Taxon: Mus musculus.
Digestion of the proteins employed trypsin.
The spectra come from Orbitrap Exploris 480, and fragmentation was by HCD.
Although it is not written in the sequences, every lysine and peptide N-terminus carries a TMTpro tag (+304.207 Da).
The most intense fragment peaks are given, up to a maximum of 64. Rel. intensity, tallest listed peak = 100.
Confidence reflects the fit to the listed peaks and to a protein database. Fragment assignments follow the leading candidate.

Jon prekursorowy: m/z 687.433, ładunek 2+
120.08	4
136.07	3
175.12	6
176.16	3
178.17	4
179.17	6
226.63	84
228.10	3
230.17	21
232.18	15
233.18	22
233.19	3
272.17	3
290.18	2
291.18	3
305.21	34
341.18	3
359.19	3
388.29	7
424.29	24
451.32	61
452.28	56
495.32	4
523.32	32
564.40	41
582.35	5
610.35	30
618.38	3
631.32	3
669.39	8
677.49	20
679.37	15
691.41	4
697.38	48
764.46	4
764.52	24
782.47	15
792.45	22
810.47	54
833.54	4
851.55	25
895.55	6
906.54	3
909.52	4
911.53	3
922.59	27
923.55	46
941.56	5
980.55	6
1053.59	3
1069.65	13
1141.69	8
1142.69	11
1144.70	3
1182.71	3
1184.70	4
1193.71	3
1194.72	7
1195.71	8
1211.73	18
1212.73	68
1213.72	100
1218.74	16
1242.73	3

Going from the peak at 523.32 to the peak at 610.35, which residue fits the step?
Gap of 87.03 observed, consistent with residue mass 87.03 for serine (S).

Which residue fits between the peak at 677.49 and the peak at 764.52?
The gap equals 87.03 and corresponds to serine (S), which has a residue mass of 87.03.

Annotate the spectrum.
immonium F 120.08
tag ion 305.21
internal ASSL 359.19
a(1) 424.29
y(1) 451.32
b(1) 452.28
a(2) 495.32
b(2) 523.32
y(2) 564.40
a(3) 582.35
b(3) 610.35
a(4) 669.39
y(3) 677.49
b(4)-H2O 679.37
b(4) 697.38
y(4) 764.52
a(5) 782.47
b(5)-H2O 792.45
b(5) 810.47
y(5)-H2O 833.54
y(5) 851.55
a(6) 895.55
y(6) 922.59
b(6) 923.55

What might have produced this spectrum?
FASSLLK
ID confidence: 99%

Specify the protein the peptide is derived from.
Uncharacterized protein C4orf54 homolog (E0CYV9), residues 797 to 803.

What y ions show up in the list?
y1, y2, y3, y4, y5 and y6.

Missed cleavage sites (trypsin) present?
No missed cleavages.